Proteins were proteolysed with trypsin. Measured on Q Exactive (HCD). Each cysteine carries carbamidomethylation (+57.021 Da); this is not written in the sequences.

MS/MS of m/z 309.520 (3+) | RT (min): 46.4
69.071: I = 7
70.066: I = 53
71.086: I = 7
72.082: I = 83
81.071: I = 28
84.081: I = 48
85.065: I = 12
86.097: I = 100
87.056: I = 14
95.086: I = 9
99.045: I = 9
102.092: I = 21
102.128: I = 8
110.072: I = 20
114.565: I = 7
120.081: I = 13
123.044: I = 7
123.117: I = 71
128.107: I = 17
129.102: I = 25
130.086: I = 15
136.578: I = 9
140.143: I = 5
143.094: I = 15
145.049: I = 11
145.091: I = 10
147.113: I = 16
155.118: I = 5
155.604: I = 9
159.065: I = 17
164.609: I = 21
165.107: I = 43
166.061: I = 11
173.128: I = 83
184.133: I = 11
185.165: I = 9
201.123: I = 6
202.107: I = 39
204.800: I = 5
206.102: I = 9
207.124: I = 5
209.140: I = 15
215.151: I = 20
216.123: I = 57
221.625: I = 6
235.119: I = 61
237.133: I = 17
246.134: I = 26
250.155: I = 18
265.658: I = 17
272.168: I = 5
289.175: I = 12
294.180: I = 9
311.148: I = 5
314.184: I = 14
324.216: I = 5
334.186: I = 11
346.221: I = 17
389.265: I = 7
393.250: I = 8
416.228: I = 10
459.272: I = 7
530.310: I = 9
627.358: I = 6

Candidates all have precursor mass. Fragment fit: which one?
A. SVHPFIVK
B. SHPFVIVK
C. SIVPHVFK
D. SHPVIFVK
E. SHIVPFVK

Candidate C. Compare the matched b and y ions: 1 for A, 1 for B, 8 for C, 2 for D and 2 for E.

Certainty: 99%
Peak annotations:
70.066 → immonium P
72.082 → immonium V
84.081 → immonium K-NH3
86.097 → immonium L/I
110.072 → immonium H
120.081 → immonium F
129.102 → y1-H2O+
130.086 → y1-NH3+
147.113 → y1+
173.128 → a2+
201.123 → b2+
265.658 → y4++
294.180 → y2+
314.184 → y5++
334.186 → internal VPH
393.250 → y3+
530.310 → y4+
627.358 → y5+